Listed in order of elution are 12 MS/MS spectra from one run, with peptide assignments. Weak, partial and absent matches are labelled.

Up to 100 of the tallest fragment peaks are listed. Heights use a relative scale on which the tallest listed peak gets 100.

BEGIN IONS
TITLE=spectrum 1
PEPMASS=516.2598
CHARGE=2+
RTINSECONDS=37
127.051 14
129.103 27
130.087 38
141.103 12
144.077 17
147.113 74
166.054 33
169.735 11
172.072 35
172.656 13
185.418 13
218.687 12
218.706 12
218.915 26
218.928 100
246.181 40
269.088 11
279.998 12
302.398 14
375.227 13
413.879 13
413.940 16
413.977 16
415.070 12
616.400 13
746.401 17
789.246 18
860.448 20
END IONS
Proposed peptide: NGNEK(+114.04)EVK
Conf.: 90%
Molecular formula: C41H70N14O17
Precursor mass error: +0.7 ppm
Share of listed intensity explained: 45%
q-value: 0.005
Protein match: Catenin alpha-1 (CTNNA1, P35221)
Species: Homo sapiens
Fragment matches:
* 129.103 = y1-H2O
* 130.087 = y1-NH3
* 144.077 = a2
* 147.113 = y1
* 172.072 = b2
* 246.181 = y2
* 269.088 = b3-NH3
* 375.227 = y3
* 746.401 = y5
* 860.448 = y6

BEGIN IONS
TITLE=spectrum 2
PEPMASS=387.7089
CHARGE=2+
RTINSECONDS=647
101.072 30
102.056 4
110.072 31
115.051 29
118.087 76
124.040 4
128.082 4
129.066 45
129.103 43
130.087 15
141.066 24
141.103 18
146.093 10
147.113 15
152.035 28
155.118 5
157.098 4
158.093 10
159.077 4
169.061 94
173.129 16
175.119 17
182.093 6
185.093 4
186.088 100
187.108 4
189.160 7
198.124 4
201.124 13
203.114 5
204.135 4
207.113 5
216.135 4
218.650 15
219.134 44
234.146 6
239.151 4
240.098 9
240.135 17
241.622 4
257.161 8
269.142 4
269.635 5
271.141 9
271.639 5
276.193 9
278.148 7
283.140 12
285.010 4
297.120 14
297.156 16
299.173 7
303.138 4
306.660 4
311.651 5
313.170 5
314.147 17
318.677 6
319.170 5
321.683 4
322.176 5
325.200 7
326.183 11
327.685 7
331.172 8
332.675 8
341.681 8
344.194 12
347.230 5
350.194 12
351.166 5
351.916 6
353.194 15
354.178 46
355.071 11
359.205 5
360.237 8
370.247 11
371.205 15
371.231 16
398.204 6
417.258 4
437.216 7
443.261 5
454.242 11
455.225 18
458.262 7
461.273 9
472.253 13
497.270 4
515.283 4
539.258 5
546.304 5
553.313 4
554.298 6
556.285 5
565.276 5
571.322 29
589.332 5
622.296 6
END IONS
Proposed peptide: no confident match

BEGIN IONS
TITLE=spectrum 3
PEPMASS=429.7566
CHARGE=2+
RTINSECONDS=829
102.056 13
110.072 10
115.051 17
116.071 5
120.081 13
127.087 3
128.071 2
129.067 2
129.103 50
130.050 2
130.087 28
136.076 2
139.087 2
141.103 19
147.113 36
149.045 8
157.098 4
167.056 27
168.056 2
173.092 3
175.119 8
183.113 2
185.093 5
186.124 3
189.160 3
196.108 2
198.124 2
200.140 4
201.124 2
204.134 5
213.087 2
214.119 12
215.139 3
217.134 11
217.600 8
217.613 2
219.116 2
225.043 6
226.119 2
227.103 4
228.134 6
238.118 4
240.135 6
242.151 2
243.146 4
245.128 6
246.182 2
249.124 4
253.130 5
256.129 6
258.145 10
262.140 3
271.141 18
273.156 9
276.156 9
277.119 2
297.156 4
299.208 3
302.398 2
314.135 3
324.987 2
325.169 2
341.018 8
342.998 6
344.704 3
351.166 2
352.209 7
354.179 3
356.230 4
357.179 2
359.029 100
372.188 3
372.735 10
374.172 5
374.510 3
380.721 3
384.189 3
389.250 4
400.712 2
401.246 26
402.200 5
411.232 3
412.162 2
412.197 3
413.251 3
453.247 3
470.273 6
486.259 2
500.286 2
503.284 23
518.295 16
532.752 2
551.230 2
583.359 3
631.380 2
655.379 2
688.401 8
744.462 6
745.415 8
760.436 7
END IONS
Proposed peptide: GGKINLEK
Conf.: 90%
Molecular formula: C37H67N11O12
Precursor mass error: +1.8 ppm
Share of listed intensity explained: 35%
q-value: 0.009
Protein match: 1-phosphatidylinositol 4,5-bisphosphate phosphodiesterase zeta-1 (PLCZ1, Q86YW0)
Species: Homo sapiens
Fragment matches:
* 102.056 = imm(E)
* 115.051 = b2
* 129.103 = y1-H2O
* 130.087 = y1-NH3
* 147.113 = y1
* 226.119 = b3-NH3
* 243.146 = b3
* 258.145 = y2-H2O
* 276.156 = y2
* 299.208 = int(GKI)
* 356.230 = b4
* 357.179 = int(NLE)
* 372.735 = y6^2+
* 401.246 = y7^2+
* 413.251 = int(GKIN)
* 453.247 = b5-NH3
* 470.273 = b5
* 486.259 = y4-NH3
* 503.284 = y4
* 583.359 = b6
* 744.462 = y6

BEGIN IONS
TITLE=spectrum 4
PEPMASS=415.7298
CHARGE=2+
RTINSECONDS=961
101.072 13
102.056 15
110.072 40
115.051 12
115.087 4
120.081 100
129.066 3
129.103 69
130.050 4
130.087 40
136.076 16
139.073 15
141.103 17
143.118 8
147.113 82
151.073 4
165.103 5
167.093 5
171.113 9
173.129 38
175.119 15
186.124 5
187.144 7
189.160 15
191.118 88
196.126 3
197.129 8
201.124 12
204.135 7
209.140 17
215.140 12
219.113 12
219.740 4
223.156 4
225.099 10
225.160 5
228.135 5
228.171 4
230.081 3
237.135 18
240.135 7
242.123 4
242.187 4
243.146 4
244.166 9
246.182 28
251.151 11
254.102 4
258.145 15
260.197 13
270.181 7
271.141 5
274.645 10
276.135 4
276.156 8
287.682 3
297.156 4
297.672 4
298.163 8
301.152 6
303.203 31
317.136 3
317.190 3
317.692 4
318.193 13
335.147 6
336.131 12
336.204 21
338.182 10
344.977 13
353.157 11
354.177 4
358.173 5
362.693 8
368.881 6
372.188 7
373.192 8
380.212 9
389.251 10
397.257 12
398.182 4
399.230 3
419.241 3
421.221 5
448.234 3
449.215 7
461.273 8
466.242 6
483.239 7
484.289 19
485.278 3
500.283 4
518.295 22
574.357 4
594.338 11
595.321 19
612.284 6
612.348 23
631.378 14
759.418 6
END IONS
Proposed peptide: AFQSHLK
Conf.: 95%
Molecular formula: C38H59N11O10
Precursor mass error: +0.5 ppm
Share of listed intensity explained: 47%
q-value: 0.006
Protein match: Synaptojanin-1 (SYNJ1, O43426)
Species: Homo sapiens
Fragment matches:
* 101.072 = imm(Q)
* 110.072 = imm(H)
* 120.081 = imm(F)
* 129.103 = y1-H2O
* 130.087 = y1-NH3
* 147.113 = y1
* 191.118 = a2
* 219.113 = b2
* 242.187 = y2-H2O
* 260.197 = y2
* 297.672 = y5-H2O^2+
* 298.163 = y5-NH3^2+
* 335.147 = int(QSH-H2O)
* 338.182 = int(SHL)
* 353.157 = int(QSH)
* 380.212 = y6^2+
* 397.257 = y3
* 466.242 = int(QSHL)
* 484.289 = y4
* 594.338 = y5-H2O
* 595.321 = y5-NH3
* 612.348 = y5
* 759.418 = y6

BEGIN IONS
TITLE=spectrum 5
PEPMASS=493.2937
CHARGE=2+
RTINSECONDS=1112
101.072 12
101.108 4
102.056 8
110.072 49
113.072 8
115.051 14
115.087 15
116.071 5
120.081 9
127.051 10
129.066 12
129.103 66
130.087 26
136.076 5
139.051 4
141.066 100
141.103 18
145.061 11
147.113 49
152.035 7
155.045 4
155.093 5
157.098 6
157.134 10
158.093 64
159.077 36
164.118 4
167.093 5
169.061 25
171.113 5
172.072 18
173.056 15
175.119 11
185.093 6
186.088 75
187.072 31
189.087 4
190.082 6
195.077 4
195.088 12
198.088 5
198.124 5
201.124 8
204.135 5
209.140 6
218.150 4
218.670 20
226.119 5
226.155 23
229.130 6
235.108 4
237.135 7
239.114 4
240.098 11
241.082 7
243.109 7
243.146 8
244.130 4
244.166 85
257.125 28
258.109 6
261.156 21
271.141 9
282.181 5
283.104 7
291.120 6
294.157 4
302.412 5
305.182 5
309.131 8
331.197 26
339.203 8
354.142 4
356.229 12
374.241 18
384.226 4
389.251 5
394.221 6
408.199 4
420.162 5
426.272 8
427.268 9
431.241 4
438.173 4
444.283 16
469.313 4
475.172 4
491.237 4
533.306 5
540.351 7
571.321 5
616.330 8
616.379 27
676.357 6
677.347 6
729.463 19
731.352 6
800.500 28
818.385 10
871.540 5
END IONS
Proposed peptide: NAANLIK(+114.04)K
Conf.: 75%
Fragment matches:
* 101.108 = imm(K)
* 129.103 = y1-H2O
* 130.087 = y1-NH3
* 147.113 = y1
* 158.093 = a2
* 169.061 = b2-NH3
* 186.088 = b2
* 229.130 = a3
* 239.114 = b3-H2O
* 240.098 = b3-NH3
* 257.125 = b3
* 354.142 = b4-NH3
* 389.251 = y2
* 469.313 = int(LIK(+114.04))
* 729.463 = y5
* 800.500 = y6
* 871.540 = y7

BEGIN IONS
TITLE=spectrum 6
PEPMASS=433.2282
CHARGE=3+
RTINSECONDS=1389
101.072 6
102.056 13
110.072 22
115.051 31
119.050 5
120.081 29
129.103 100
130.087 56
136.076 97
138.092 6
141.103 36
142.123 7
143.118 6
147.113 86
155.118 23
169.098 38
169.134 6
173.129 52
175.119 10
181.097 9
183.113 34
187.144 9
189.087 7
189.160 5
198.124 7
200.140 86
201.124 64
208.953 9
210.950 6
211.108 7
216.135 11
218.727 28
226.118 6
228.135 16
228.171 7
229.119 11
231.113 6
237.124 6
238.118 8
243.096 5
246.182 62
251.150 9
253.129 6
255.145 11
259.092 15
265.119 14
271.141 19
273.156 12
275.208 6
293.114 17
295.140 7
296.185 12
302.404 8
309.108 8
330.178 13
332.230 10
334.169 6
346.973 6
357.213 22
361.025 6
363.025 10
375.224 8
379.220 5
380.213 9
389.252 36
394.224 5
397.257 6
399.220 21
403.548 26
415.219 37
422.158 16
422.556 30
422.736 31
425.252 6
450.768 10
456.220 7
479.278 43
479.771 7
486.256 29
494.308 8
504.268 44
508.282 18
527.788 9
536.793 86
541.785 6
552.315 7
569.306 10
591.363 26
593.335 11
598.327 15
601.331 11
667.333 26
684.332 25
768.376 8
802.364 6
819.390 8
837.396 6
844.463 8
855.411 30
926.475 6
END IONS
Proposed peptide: LSK(+114.04)STYEEVK
Conf.: 99%
Molecular formula: C56H92N14O21
Precursor mass error: +5.1 ppm
Share of listed intensity explained: 39%
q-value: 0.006
Protein match: Protein EURL homolog (EURL, Q9NYK6)
Species: Homo sapiens
Fragment matches:
* 102.056 = imm(E)
* 129.103 = y1-H2O
* 130.087 = y1-NH3
* 136.076 = imm(Y)
* 147.113 = y1
* 173.129 = a2
* 183.113 = b2-H2O
* 201.124 = b2
* 228.171 = y2-H2O
* 246.182 = y2
* 334.169 = y5^2+
* 357.213 = y3-H2O
* 375.224 = y3
* 422.158 = int(YEE)
* 425.252 = b3-H2O
* 486.256 = y4-H2O
* 504.268 = y4
* 667.333 = y5
* 768.376 = y6
* 837.396 = y7-H2O
* 855.411 = y7

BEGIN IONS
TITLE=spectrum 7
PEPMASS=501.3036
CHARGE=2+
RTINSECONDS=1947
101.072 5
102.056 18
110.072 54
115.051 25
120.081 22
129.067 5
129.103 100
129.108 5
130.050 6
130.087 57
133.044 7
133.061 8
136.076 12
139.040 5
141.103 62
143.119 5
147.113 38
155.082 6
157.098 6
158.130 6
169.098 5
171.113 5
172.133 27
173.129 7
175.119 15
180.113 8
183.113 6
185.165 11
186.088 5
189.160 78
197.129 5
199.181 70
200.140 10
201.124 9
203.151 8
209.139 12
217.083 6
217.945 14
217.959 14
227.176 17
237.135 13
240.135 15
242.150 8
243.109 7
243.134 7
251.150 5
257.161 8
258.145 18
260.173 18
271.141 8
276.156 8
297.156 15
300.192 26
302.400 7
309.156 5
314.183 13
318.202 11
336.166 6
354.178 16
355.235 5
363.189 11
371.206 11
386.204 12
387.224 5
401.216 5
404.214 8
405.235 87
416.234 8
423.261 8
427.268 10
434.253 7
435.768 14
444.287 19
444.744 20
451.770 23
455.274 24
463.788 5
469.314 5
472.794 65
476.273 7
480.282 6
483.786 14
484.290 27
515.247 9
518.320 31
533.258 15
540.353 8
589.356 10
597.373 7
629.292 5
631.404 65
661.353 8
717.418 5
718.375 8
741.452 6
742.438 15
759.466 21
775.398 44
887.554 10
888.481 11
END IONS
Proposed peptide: K(+114.04)QLLMVR
Conf.: 65%
Fragment matches:
* 101.072 = imm(Q)
* 175.119 = y1
* 251.150 = y4-NH3^2+
* 257.161 = y2-NH3
* 354.178 = b2-NH3
* 371.206 = b2
* 387.224 = y3-H2O
* 405.235 = y3
* 484.290 = b3
* 518.320 = y4
* 597.373 = b4
* 631.404 = y5
* 742.438 = y6-NH3
* 759.466 = y6

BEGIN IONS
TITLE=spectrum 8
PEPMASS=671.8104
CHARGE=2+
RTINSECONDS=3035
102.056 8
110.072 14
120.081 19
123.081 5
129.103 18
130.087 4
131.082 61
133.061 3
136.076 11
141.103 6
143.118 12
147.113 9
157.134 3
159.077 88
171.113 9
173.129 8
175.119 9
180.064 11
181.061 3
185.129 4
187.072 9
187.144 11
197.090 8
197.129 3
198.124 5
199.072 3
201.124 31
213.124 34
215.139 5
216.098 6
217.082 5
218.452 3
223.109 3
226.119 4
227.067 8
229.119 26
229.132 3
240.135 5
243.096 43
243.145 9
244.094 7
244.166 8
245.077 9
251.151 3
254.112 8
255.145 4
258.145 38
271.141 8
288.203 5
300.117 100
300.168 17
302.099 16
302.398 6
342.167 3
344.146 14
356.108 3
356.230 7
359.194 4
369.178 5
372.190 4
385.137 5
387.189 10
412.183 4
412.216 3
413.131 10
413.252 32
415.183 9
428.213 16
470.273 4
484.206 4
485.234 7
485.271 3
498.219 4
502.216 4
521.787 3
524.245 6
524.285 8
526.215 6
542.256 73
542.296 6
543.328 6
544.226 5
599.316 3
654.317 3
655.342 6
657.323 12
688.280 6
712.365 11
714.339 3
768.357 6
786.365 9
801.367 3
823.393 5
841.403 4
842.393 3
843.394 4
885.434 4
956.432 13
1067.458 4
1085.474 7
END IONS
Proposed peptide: no reliable match

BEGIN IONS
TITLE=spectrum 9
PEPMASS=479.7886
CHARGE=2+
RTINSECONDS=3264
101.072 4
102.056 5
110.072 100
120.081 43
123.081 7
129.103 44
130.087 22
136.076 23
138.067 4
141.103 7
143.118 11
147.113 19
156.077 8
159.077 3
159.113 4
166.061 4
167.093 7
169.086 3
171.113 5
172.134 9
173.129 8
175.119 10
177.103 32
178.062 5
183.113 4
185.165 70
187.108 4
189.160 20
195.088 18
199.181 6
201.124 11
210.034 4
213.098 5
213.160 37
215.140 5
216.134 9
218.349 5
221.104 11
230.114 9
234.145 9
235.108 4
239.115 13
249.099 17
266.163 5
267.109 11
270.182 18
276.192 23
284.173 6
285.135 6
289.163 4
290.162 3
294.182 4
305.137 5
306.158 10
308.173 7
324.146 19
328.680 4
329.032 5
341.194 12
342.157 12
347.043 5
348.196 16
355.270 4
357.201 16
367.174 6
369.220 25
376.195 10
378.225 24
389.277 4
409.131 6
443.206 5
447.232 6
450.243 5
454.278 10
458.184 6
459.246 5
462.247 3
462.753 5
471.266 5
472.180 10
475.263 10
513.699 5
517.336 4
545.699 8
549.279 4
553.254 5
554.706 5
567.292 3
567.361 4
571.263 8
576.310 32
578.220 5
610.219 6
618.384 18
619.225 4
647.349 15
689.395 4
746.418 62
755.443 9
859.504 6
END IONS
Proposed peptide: VLGITVSGGR
Conf.: 98%
Molecular formula: C41H75N13O13
Precursor mass error: +2.0 ppm
Share of listed intensity explained: 22%
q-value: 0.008
Protein match: Mitogen-activated protein kinase-binding protein 1 (MAPKBP1, O60336)
Species: Homo sapiens
Fragment matches:
* 175.119 = y1
* 185.165 = a2
* 213.160 = b2
* 270.182 = b3
* 289.163 = y3
* 376.195 = y4
* 475.263 = y5
* 576.310 = y6
* 689.395 = y7
* 746.418 = y8
* 859.504 = y9

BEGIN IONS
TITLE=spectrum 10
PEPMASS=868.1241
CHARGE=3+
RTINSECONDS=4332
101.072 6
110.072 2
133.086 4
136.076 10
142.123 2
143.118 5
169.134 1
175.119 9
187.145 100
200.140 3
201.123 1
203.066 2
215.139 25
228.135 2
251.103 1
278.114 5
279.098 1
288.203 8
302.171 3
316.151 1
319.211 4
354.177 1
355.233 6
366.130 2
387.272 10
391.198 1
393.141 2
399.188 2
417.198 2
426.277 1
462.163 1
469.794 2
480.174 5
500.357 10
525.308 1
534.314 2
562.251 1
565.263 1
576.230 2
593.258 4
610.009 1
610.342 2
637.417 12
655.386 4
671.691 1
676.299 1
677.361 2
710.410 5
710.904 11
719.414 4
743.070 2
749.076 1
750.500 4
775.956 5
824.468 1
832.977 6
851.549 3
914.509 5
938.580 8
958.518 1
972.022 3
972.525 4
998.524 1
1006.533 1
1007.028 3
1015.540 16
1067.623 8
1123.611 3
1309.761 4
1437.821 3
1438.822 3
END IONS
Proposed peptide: unknown

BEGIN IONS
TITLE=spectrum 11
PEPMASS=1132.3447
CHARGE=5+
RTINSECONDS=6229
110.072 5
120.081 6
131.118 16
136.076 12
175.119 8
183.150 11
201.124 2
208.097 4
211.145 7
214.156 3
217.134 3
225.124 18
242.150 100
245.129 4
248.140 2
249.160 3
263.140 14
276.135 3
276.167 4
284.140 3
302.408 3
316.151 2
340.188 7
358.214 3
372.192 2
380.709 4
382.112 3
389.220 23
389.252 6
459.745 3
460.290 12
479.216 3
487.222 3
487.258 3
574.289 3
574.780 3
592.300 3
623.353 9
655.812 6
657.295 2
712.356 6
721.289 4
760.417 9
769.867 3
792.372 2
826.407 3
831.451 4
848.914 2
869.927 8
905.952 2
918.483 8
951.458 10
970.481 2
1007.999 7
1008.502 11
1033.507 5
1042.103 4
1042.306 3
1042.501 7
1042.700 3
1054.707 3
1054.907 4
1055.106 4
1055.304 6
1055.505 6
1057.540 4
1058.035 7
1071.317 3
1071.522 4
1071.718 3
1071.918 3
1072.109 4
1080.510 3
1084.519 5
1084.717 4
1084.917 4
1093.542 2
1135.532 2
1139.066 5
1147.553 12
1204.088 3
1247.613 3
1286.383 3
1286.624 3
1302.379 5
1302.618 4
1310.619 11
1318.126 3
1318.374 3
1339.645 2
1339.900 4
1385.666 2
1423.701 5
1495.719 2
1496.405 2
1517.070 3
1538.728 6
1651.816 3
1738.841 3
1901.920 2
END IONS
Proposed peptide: unassigned

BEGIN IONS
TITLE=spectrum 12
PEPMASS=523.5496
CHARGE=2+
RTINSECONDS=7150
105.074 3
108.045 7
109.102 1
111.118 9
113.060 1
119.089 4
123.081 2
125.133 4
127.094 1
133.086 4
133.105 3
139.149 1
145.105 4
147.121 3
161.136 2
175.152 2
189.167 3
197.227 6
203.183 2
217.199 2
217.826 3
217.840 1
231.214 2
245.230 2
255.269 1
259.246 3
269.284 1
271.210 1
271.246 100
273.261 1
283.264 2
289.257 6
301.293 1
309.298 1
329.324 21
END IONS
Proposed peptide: no peptide assigned

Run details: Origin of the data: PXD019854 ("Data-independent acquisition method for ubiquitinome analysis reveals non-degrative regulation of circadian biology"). The sample analysed here came from Homo sapiens. The study develops a data-independent acquisition workflow for antibody-enriched diGly (ubiquitin remnant) peptides and applies it to TNF signaling and the circadian ubiquitinome in human cell lines. Experimental condition: strain: U2OS; material: cells; treatment: MG132 (proteasome inhibitor); dose: 10 µM; time: 4 h; medium: DMEM with 10% fetal bovine serum; extract: diGly (K-ε-GG) antibody enrichment; fraction: pool P2. The protease here was trypsin. The measurements used Q Exactive as the mass spectrometer and HCD for fragmentation.